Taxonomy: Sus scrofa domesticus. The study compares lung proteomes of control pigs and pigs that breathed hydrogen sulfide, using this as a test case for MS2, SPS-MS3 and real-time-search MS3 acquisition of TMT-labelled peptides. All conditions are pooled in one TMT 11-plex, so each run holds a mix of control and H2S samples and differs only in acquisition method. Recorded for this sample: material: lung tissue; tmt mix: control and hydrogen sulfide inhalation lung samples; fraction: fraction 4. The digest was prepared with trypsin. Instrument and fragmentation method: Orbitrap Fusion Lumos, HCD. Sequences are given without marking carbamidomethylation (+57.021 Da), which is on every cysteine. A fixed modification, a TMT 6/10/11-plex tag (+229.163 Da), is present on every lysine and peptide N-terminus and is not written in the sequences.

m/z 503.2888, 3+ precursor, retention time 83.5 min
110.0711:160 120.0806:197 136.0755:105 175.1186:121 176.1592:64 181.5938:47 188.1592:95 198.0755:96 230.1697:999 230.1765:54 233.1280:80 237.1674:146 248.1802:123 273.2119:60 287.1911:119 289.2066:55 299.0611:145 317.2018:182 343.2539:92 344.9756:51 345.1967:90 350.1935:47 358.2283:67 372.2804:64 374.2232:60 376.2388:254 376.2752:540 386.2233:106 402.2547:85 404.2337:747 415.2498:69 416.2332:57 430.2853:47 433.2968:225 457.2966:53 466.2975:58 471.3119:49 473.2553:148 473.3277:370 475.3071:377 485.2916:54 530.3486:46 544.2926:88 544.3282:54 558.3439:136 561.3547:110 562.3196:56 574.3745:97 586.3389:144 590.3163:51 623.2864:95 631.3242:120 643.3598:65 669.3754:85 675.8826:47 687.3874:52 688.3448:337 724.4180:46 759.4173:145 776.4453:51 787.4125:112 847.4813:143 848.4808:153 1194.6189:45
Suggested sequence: GEGLTPYQGK
Certainty: very high, 99%
Modifications: only the fixed ones; Elemental formula: C62[13C]8H112N14[15N]2O20; Monoisotopic mass: 1506.8448 Da; Intensity explained: 32%; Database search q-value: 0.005; Order taken from the database: none
Interpreted peaks: [(230.17, "intact tag"), (376.28, "y1"), (433.30, "y2"), (473.26, "b3"), (586.34, "b4"), (558.34, "a4"), (287.19, "b1"), (561.35, "y3"), (136.08, "immonium Y"), (669.38, "b5-H2O"), (416.23, "b2"), (544.33, "y3-NH3"), (687.39, "b5"), (724.42, "y4")]